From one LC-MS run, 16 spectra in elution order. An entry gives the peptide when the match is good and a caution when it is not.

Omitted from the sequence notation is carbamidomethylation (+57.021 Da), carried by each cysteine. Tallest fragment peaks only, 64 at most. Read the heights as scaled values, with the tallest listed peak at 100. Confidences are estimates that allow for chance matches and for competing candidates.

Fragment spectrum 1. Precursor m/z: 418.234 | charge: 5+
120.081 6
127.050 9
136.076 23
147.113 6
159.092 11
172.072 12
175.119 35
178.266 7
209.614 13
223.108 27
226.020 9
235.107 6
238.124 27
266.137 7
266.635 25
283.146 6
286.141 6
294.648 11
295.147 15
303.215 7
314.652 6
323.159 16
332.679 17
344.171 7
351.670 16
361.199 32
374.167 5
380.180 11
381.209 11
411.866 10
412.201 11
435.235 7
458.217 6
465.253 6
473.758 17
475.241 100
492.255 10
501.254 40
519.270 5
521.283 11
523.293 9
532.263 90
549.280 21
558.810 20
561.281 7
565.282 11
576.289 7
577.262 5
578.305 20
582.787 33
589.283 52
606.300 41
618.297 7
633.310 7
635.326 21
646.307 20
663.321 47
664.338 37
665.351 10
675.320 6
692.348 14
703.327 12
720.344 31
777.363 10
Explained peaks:
175.119: y1 +R
303.215: y2 +K
473.758: y8++
523.293: y9++ +V
558.810: y10++ +A
565.282: b5
283.146: b5++
332.679: b6++ +V
381.209: b7++ +P
Best match: RHEAAVPPLAVSSSRPEKR
Estimated probability: 90%
Other contenders: n/a

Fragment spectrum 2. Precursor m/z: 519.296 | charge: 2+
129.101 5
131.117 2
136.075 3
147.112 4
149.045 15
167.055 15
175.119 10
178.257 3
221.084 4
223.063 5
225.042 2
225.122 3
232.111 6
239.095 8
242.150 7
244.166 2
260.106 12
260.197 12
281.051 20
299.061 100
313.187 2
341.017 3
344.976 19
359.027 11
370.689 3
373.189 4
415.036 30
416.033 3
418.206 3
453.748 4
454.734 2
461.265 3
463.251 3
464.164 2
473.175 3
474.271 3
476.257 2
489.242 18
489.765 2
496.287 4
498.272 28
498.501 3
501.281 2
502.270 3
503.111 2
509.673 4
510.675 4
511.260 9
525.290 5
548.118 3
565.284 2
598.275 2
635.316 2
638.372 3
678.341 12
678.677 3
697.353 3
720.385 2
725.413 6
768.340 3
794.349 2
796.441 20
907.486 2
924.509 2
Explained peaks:
175.119: y1 +R
525.290: y5
638.372: y6 +L
725.413: y7 +S
796.441: y8 +A
924.509: y9 +Q
242.150: b2 +IQ
313.187: b3 +A
907.486: y9-NH3
453.748: y9-H2O++
225.122: b2-NH3
Best match: IQASLGGHVR
Estimated probability: 90%
Other contenders: n/a

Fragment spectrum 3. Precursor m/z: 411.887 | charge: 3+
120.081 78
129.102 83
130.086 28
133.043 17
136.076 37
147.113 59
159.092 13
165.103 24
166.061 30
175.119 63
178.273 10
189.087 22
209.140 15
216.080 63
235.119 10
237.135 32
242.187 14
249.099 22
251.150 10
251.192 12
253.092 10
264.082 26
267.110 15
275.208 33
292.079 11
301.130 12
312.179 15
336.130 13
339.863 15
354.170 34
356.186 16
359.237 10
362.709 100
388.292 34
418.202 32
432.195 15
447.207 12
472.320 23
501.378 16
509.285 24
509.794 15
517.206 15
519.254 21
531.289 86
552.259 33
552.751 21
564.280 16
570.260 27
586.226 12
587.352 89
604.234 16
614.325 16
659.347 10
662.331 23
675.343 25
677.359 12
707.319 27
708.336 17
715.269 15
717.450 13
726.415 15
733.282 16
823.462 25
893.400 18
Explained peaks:
147.113: y1 +K
275.208: y2 +K
388.292: y3 +I
501.378: y4 +L
251.192: y4++
717.450: y6 +SE
509.285: y8++ +HY
339.863: y8+++
517.206: b4
604.234: b5 +S
733.282: b6 +E
129.102: y1-H2O
130.086: y1-NH3
336.130: b3-H2O
586.226: b5-H2O
715.269: b6-H2O
189.087: a2
136.076: imm Y
Best match: SEHYSELIKK
Estimated probability: 99%
Other contenders: n/a

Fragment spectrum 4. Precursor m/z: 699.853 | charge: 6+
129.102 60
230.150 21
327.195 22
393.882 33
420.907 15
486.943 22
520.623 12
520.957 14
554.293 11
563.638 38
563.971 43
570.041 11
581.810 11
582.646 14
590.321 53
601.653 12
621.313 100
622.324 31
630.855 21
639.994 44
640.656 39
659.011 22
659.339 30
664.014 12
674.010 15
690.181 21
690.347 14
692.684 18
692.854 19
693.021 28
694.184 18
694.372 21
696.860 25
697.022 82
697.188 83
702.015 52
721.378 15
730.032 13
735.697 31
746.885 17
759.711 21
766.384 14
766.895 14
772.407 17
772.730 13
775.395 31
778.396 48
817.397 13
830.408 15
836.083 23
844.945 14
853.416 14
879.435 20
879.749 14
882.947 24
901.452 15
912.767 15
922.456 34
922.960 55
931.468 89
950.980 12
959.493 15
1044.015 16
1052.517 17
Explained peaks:
327.195: y5++
590.321: y10++
393.882: y10+++
746.885: y13++ +PTD
775.395: y14++ +G
882.947: y16++ +SQ
931.468: y17++ +P
621.313: y17+++
664.014: y18+++ +K
759.711: y21+++ +GET
912.767: y26+++
630.855: b10++
420.907: b10+++
486.943: b12+++ +PT
520.623: b13+++ +T
844.945: b14++ +E
563.638: b14+++
582.646: b15+++ +G
601.653: b16+++ +G
959.493: b17++ +D
639.994: b17+++
1052.517: b19++ +GE
702.015: b19+++
735.697: b20+++ +T
778.396: b21+++ +K
901.452: b25+++
581.810: y10-NH3++
766.384: y14-H2O++
922.456: y17-H2O++
922.960: y17-NH3++
950.980: b17-NH3++
1044.015: b19-NH3++
696.860: parent-H2O^6
697.022: parent-NH3^6
230.150: int TK
520.957: b13+++ iso1
563.971: b14+++ iso1
697.188: parent-NH3^6 iso1
Best match: RPFRPRPPQQPTTEGGDGETKPSQGPTDGSRPEPQRPR
Estimated probability: 90%
Other contenders: n/a

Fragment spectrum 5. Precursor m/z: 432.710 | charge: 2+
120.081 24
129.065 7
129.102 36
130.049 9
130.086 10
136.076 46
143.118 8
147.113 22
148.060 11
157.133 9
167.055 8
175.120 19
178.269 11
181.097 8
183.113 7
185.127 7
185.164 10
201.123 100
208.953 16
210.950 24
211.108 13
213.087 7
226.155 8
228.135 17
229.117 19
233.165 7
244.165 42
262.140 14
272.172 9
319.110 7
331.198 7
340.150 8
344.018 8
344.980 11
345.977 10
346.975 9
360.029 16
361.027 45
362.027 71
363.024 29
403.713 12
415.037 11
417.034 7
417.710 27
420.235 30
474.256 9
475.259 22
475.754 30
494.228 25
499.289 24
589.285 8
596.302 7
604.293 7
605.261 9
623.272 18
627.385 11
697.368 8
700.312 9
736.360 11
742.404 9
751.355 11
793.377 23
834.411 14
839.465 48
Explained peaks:
147.113: y1 +K
262.140: y2 +D
494.228: y4 +TM
623.272: y5 +E
736.360: y6 +L
793.377: y7 +G
129.065: b2 +AG
129.102: y1-H2O
130.086: y1-NH3
605.261: y5-H2O
Best match: AGLETMDK
Estimated probability: 90%
Other contenders: n/a

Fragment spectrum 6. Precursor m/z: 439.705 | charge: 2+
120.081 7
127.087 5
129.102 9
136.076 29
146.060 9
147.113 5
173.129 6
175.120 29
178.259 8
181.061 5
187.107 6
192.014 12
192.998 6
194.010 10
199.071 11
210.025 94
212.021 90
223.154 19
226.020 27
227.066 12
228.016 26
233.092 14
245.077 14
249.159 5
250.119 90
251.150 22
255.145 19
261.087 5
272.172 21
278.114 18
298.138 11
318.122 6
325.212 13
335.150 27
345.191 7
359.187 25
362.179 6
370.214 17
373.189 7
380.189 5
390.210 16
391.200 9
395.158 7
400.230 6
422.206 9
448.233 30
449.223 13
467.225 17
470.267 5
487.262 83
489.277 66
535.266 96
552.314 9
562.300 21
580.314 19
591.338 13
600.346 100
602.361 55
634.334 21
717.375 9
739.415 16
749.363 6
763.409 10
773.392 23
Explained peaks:
175.120: y1 +R
335.150: y2 +C
448.233: y3 +L
535.266: y4 +S
634.334: y5 +V
749.363: y6 +D
245.077: b2 +ED
318.122: y2-NH3
227.066: b2-H2O
Best match: EDVSLCR
Estimated probability: 99%
Other contenders: n/a
Apparently also in the isolation window: NYLSQPR [z=2] - y2 272.172, b2 278.114, b3 391.200, y3 400.230, y4 487.262, y5 600.346, y6 763.409

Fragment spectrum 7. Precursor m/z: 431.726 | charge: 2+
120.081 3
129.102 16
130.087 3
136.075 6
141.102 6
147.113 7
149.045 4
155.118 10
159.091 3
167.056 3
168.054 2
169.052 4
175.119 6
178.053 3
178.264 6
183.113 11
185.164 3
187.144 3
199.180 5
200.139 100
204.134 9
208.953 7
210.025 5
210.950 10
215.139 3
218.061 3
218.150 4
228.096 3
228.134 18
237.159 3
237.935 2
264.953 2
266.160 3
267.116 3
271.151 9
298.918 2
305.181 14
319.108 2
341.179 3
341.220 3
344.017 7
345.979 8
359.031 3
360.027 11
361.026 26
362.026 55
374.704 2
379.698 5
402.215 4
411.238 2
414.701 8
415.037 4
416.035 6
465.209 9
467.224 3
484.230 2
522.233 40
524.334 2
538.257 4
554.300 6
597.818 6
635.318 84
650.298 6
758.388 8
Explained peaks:
147.113: y1 +K
204.134: y2 +G
305.181: y3 +T
465.209: y4 +C
522.233: y5 +G
635.318: y6 +L
374.704: y7++ +I
228.134: b2 +NI
341.220: b3 +L
129.102: y1-H2O
130.087: y1-NH3
200.139: a2
218.061: int GC
319.108: int GCT
Best match: NILGCTGK
Estimated probability: 99%
Other contenders: n/a

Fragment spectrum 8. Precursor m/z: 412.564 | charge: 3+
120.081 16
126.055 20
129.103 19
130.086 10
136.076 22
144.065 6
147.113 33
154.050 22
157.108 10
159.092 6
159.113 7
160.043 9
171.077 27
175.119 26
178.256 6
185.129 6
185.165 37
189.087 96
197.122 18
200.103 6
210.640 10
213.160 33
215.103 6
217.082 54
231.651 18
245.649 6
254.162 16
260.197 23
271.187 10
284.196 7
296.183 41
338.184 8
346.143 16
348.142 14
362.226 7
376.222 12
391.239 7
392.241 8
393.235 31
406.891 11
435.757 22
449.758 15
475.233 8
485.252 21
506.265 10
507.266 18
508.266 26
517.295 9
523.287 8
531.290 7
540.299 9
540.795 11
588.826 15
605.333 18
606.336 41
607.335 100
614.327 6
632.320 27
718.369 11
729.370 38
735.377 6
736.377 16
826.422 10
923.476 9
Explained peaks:
175.119: y1 +R
338.184: y2 +Y
485.252: y3 +F
632.320: y4 +F
729.370: y5 +P
826.422: y6 +P
923.476: y7 +P
540.299: y8++ +R
157.108: b2++ +RR
254.162: b4++ +PP
376.222: b6++ +PF
449.758: b7++ +F
531.290: b8++ +Y
296.183: b2-NH3
393.235: b3-NH3
197.122: b3-NH3++
245.649: b4-NH3++
406.891: parent-NH3+++
120.081: imm F
136.076: imm Y
Best match: RRPPPFFYR
Estimated probability: 99%
Other contenders: n/a

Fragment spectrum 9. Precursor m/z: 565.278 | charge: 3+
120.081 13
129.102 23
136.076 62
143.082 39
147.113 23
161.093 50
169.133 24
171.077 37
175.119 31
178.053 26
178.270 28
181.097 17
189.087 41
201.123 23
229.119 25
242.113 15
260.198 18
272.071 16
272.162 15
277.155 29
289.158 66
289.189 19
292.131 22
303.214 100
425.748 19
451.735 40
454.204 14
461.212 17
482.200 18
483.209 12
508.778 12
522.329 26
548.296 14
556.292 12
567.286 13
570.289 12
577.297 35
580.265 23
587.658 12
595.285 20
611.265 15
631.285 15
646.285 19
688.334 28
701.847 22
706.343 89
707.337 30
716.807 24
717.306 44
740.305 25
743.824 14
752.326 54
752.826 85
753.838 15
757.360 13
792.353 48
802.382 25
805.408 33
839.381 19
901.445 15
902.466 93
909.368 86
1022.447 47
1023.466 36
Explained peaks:
147.113: y1 +K
260.198: y2 +L
577.297: y5 +GEM
289.158: y5++
706.343: y6 +E
805.408: y7 +V
902.466: y8 +P
451.735: y8++
701.847: y12++
292.131: b2 +YQ
792.353: b6
129.102: y1-H2O
688.334: y6-H2O
757.360: y13-NH3++
646.285: b5-H2O
136.076: imm Y
Best match: YQKDEQPVEGEMLK
Estimated probability: 90%
Other contenders: n/a

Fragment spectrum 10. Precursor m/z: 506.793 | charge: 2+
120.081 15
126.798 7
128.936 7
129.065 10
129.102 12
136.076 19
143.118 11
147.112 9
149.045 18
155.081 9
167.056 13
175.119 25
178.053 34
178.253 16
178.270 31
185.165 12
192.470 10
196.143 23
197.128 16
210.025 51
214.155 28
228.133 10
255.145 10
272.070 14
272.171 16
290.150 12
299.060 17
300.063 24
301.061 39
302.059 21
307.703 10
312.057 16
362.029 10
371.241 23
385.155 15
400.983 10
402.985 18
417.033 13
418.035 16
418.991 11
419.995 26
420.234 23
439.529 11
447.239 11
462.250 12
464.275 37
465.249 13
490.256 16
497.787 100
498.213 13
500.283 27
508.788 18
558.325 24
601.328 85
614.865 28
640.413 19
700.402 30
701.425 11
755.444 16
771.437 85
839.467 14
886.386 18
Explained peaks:
175.119: y1 +R
272.171: y2 +P
371.241: y3 +V
500.283: y4 +E
601.328: y5 +T
700.402: y6 +V
771.437: y7 +A
255.145: y2-NH3
214.155: a2
497.787: parent-H2O++
Best match: QLAVTEVPR
Estimated probability: 99%
Other contenders: n/a

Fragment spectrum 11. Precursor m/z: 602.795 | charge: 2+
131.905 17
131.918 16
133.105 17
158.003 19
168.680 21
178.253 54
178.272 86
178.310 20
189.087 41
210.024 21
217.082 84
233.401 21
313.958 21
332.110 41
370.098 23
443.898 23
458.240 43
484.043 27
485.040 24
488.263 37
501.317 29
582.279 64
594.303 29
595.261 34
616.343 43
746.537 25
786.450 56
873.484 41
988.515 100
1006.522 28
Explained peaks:
501.317: y5
616.343: y6 +D
786.450: y8 +GL
873.484: y9 +S
988.515: y10 +D
217.082: b2 +SE
332.110: b3 +D
189.087: a2
Best match: SEDSGLDGVVAR
Estimated probability: 90%
Other contenders: n/a

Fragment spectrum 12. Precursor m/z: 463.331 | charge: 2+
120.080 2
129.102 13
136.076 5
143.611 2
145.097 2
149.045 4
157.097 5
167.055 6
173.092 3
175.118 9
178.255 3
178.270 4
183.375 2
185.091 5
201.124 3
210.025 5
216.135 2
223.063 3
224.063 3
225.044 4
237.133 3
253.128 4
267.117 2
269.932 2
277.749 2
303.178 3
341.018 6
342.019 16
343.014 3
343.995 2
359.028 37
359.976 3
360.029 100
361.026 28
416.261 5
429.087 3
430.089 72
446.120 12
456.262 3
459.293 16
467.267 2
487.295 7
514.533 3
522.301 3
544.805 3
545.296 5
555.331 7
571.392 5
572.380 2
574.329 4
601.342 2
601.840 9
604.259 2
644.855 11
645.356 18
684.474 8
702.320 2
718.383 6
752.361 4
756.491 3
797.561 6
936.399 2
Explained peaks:
175.118: y1 +R
571.392: y5
684.474: y6 +I
797.561: y7 +L
Best match: KLILLVAR
Estimated probability: 45%
Other contenders: KILIVIAR, 45%
Apparently also in the isolation window: KPMVVLGSSALQR [z=3] - y2 303.178, y3 416.261, b4 456.262, y4 487.295, b5 555.331, y5 574.329, y7 718.383

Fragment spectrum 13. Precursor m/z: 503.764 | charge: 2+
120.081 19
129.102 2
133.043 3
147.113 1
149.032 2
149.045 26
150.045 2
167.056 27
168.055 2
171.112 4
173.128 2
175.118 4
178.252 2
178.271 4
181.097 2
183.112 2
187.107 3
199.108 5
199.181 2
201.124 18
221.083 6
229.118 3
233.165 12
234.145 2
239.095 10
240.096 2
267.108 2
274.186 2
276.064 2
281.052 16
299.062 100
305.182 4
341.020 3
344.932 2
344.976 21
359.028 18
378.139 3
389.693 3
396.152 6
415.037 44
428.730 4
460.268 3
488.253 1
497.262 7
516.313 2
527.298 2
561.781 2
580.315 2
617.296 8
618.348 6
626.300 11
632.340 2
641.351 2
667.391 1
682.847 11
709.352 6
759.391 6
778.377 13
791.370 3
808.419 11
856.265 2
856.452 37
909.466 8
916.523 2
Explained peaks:
175.118: y1 +R
580.315: y4 +ELY
709.352: y5 +E
808.419: y6 +V
909.466: y7 +T
199.108: b2 +PT
181.097: b2-H2O
171.112: a2
Best match: PTVEELYR
Estimated probability: 90%
Other contenders: n/a

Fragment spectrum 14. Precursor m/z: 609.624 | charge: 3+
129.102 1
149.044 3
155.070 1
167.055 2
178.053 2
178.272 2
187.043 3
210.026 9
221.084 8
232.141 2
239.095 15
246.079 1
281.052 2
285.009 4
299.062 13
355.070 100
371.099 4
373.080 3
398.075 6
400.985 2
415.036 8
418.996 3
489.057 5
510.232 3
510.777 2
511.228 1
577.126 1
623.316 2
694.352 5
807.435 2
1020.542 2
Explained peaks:
232.141: y2 +GR
510.232: y4 +YD
623.316: y5 +I
694.352: y6 +A
807.435: y7 +I
Best match: AKKDDMDSEIAIYDGR
Estimated probability: 90%
Other contenders: n/a

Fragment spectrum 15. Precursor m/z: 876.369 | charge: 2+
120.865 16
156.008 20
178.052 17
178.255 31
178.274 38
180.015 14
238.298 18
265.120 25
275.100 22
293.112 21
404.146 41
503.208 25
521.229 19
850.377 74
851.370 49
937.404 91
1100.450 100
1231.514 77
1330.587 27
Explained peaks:
850.377: y7
937.404: y8 +S
1100.450: y9 +Y
1231.514: y10 +M
1330.587: y11 +V
293.112: b2 +EY
521.229: b4 +EV
275.100: b2-H2O
404.146: b3-H2O
503.208: b4-H2O
265.120: a2
Best match: EYEVMYSPSCETTR
Estimated probability: 90%
Other contenders: n/a

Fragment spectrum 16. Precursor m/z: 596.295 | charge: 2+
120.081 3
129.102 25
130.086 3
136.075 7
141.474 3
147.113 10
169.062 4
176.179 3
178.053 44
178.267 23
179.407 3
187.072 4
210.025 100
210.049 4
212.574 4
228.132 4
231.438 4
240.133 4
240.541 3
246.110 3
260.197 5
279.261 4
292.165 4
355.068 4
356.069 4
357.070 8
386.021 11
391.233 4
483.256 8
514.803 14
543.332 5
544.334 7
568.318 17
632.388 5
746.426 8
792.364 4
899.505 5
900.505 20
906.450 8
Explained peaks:
147.113: y1 +K
260.197: y2 +L
391.233: y3 +M
632.388: y5 +LQ
746.426: y6 +N
906.450: y7 +C
187.072: b2 +EG
129.102: y1-H2O
130.086: y1-NH3
169.062: b2-H2O
Best match: EGVCNLQMLK
Estimated probability: 90%
Other contenders: n/a

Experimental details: The sample was prepared from Mus musculus. The sample: material: testis; time: 4 weeks postnatal; extract: 80S ribosome (monosome) proteins. Digestion of the proteins employed trypsin. Mass spectrometer Orbitrap Fusion Lumos, fragmentation HCD.